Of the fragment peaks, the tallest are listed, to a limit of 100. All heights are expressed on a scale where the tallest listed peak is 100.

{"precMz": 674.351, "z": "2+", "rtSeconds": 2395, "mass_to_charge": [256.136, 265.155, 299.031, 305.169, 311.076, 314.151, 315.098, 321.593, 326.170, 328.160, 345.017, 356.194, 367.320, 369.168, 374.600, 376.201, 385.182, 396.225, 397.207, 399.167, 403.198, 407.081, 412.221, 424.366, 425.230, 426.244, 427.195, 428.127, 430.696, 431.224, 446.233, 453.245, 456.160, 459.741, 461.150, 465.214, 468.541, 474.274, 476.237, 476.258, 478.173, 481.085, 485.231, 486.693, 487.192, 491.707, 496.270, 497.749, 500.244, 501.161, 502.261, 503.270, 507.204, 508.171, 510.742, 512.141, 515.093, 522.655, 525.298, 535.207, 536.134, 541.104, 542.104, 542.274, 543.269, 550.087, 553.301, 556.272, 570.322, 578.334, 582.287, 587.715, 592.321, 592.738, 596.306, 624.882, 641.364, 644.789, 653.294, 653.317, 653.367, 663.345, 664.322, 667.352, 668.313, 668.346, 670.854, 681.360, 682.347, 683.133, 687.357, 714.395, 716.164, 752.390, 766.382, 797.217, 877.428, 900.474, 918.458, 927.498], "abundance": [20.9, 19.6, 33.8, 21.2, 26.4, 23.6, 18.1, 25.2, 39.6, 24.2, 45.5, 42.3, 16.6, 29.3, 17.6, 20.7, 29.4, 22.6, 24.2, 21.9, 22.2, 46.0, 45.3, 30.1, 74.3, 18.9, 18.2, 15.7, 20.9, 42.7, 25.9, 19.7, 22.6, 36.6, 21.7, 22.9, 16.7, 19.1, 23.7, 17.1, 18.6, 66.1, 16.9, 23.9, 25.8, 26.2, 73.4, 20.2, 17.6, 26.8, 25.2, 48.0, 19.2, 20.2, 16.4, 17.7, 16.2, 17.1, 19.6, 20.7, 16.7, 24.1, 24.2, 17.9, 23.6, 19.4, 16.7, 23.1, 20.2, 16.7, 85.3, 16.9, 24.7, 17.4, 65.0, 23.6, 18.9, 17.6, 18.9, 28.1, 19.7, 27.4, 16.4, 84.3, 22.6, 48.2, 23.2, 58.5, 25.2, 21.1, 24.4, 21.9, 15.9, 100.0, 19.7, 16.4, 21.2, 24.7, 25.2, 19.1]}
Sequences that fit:
1) AGQPVEVAPSFVF, confident
Mods: none; Elemental formula: C64H94N14O18; Theoretical neutral mass: 1346.6871 Da; Matched intensity: 23%; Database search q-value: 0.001; Species: Cicer arietinum; Neutral mass: 1346.687 Da; Peptide ends: one end was not made by the enzyme; Order not shown by the fragments: A1-V5, P9-S10, V12-F13
Assigned peaks: y2 = 265.155, y3 = 412.221, y5 = 596.306, y6 = 667.352, b5 = 453.245, b6 = 582.287, b7 = 681.360, b8 = 752.390, b7-H2O = 663.345, b7-NH3 = 664.322, b10-H2O = 918.458, int PVE = 326.170, int EVAP = 397.207, int APSF = 403.198

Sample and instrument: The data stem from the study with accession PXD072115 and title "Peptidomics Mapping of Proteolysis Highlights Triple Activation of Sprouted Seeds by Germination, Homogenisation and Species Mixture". The data come from timsTOF Pro.